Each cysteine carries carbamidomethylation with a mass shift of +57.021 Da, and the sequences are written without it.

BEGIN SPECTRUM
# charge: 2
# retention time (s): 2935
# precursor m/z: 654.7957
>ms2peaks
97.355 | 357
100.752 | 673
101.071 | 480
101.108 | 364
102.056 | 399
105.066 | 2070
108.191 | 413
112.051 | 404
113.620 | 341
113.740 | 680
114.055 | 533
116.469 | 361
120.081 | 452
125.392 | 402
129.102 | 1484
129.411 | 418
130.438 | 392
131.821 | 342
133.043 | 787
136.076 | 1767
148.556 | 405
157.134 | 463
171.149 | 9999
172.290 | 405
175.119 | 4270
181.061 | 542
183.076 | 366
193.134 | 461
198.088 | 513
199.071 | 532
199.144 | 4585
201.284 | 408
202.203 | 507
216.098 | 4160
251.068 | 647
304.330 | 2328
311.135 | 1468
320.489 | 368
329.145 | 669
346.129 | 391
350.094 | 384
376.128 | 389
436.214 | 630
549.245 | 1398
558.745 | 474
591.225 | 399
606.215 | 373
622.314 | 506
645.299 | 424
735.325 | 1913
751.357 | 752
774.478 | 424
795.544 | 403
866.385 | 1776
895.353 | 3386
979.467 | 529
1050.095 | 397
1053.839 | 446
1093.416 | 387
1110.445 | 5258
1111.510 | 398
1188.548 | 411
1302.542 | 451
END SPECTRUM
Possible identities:
1. VVSQCWCVDR - 99%
Modified residues: only the fixed ones; Chemical formula: C54H85N17O17S2; Explained intensity: 55%; Backbone bonds with an ion: 5 of 9; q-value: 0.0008; Residues the ladder does not order: S3-Q4, C7-D9
Identified fragments:
mz,ion
101.071,Imm-Q
133.043,Imm-C(cam)
171.149,a2+
175.119,y1+
198.088,internal SQ-H2O
199.144,b2+
216.098,internal SQ
376.128,internal SQC
549.245,y4+
606.215,internal CWCV
735.325,y5+
895.353,y6+
1093.416,y8-NH3+
1110.445,y8+

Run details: Proteolytic enzyme: trypsin. The instrument used was Q Exactive.